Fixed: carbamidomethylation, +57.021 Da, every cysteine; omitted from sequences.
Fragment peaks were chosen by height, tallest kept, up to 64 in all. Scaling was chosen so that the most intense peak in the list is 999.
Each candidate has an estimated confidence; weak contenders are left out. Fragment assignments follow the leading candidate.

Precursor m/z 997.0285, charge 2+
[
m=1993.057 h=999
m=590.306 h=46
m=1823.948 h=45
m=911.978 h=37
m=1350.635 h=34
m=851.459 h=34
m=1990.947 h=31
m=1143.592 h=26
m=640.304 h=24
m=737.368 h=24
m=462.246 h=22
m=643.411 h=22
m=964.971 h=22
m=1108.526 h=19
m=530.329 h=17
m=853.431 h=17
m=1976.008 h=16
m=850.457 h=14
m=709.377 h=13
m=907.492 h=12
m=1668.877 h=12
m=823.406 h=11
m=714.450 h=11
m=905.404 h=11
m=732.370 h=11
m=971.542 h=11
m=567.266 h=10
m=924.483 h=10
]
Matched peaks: 530.329 -> y5; 643.411 -> y6 +I; 714.450 -> y7 +A; 971.542 -> y9 +QE; 1143.592 -> y11 +GD; 1668.877 -> y15; 911.978 -> y17++ +GP; 462.246 -> b5; 590.306 -> b6 +Q; 737.368 -> b7 +F; 850.457 -> b8 +L; 907.492 -> b9 +G; 640.304 -> b12++ +DQE; 1350.635 -> b13 +A; 732.370 -> b14++ +I; 567.266 -> b11-NH3++; 823.406 -> b16-NH3++; 709.377 -> a7; 1993.057 -> precursor
Interpretation: AVGPHQFLGDQEAIQAAIK
Chance of being right: 0.99
Mods: none; Monoisotopic mass: 1992.0429 Da; Precursor error: -0.2 ppm; Intensity explained: 87%; Bond coverage: 11 of 18; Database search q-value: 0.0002; Protein match: Bisphosphoglycerate mutase (BPGM, P07738); Order not shown by the fragments: A1-V2, G3-P4, Q11-E12, Q15-K19

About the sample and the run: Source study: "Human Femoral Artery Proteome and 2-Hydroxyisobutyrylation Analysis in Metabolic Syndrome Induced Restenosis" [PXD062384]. The sample material stems from Homo sapiens. Peptides were generated by digestion with trypsin. What were the spectra measured on? timsTOF Pro. Multiply charged fragments may be listed at their singly charged m/z, since the data were charge-deconvoluted.